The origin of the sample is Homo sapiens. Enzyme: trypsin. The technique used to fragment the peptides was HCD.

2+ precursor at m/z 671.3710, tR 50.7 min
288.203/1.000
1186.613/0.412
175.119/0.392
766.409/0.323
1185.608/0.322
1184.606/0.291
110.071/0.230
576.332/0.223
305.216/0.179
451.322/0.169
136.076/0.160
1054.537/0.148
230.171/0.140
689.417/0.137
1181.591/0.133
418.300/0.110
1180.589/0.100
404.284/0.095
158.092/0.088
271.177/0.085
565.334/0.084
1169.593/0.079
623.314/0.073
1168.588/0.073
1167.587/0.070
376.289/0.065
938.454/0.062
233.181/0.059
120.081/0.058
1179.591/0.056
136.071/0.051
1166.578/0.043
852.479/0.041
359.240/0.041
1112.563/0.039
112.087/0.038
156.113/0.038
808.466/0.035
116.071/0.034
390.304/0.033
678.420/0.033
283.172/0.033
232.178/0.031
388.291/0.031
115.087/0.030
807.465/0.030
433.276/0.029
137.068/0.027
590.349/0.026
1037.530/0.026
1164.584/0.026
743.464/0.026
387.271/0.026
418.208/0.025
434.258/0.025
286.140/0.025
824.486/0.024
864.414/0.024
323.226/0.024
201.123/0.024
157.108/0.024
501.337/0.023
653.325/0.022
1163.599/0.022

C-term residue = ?
It is arginine (R).

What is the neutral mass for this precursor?
Result 1340.727 Da; calc: (m/z − 1.00728) × 2.

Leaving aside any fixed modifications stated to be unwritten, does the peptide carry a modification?
Yes, list a TMTpro tag on the N-terminus.

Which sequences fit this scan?
#1 [TMTpro]-VGDLYSDLR (high)

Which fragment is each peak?
175.12 y_1 | 288.20 y_2 | 653.33 y_5 | 766.41 y_6 | 938.45 y_8 | 404.28 b_1 | 576.33 b_3 | 689.42 b_4 | 852.48 b_5 | 1054.54 b_7 | 157.11 y_1-18 | 158.09 y_1-17 | 271.18 y_2-17 | 864.41 y_7-17 | 376.29 a_1 | 824.49 a_5 | 286.14 GDL internal | 112.09 immonium R-17 | 136.08 immonium Y | 305.22 intact tag

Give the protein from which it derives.
Spectrin beta chain, non-erythrocytic 2 (SPTBN2, O15020), residues 78 to 86.

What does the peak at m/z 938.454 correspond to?
m/z: 938.454 | Ion: y_8 | Description: the last 8 residues (GDLYSDLR), charge 1+